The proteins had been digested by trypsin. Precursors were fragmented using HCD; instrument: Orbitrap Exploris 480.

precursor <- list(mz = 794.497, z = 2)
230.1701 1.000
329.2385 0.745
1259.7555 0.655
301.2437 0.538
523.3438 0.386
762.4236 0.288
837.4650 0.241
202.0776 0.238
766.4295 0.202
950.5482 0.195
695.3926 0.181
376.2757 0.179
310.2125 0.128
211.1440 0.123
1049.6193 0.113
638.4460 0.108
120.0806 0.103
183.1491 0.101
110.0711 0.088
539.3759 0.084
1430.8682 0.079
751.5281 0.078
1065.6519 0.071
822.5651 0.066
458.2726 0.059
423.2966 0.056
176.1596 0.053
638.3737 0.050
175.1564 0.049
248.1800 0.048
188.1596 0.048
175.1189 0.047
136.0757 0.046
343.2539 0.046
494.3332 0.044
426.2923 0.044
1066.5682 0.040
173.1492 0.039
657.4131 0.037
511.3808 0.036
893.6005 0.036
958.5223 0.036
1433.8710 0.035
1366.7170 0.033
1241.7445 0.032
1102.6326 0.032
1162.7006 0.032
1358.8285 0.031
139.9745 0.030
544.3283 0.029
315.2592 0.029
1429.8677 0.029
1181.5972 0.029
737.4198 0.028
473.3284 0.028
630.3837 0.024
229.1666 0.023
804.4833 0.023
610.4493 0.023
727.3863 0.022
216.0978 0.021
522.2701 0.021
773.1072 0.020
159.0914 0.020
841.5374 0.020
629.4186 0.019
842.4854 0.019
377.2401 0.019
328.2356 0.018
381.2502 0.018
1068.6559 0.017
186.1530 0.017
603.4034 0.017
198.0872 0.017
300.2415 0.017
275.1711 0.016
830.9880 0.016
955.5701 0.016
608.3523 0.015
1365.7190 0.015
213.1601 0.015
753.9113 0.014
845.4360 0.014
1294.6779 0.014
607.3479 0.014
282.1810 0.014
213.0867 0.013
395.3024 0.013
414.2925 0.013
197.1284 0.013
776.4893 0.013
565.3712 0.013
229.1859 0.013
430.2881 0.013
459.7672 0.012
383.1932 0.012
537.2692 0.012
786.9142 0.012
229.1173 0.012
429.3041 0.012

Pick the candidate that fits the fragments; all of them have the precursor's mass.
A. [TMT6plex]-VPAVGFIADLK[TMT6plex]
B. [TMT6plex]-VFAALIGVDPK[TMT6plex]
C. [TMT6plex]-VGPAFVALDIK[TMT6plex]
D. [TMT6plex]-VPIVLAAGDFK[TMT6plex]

Answer: D

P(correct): 99%
Matched peaks: y1 = 376.28 | y2 = 523.34 | y3 = 638.37 | y4 = 695.39 | y5 = 766.43 | y6 = 837.47 | y7 = 950.55 | y8 = 1049.62 | y9 = 1162.70 | y10 = 1259.76 | y10++ = 630.38 | b1 = 329.24 | b2 = 426.29 | b3 = 539.38 | b4 = 638.45 | b5 = 751.53 | b6 = 822.57 | b7 = 893.60 | b9 = 1065.65 | y10-H2O = 1241.74 | a1 = 301.24 | a3 = 511.38 | a4 = 610.45 | PI-CO internal = 183.15 | PI internal = 211.14 | IV internal = 213.16 | PIV internal = 310.21 | PIVL internal = 423.30 | PIVLA internal = 494.33 | PIVLAA internal = 565.37 | F immonium = 120.08 | tag ion = 230.17